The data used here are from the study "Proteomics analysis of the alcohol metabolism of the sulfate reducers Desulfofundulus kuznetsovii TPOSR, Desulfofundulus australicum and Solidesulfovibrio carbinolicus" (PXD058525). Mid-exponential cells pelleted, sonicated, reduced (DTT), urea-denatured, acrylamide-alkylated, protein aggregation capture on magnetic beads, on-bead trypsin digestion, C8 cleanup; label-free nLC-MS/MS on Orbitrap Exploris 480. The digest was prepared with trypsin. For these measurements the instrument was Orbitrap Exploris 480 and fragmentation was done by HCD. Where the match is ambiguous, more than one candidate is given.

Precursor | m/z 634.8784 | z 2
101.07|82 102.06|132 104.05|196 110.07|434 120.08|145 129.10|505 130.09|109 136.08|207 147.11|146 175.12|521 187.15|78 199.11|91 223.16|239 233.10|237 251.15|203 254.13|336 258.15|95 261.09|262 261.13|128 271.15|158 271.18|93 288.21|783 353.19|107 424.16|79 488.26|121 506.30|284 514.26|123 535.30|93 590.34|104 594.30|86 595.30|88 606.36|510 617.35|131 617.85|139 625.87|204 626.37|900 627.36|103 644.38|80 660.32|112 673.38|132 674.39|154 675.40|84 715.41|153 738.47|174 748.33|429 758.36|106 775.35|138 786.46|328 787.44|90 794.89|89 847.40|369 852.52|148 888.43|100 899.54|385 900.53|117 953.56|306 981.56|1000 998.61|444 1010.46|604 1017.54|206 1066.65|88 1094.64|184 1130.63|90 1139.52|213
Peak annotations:
175.12 y1 +R
288.21 y2 +I
644.38 y5 +LNE
715.41 y6 +A
786.46 y7 +A
899.54 y8 +L
998.61 y9 +V
271.15 b2 +NR
738.47 b7
852.52 b8 +N
981.56 b9 +E
1094.64 b10 +I
271.18 y2-NH3
514.26 y4-NH3
627.36 y5-NH3
254.13 b2-NH3
353.19 b3-NH3
953.56 a9
1066.65 a10
625.87 p-H2O²⁺
626.37 p-NH3²⁺
102.06 immonium E
Suggested sequence: NRVLAALNEIR
Estimated confidence: firm
Mods: none; Molecular formula: C54H97N19O16; Monoisotopic mass: 1267.7361 Da; Share of listed intensity explained: 46%; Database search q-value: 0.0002; Protein: Chaperone protein ClpB (clpB, A0A4P6HKD8); Protein positions: 139-149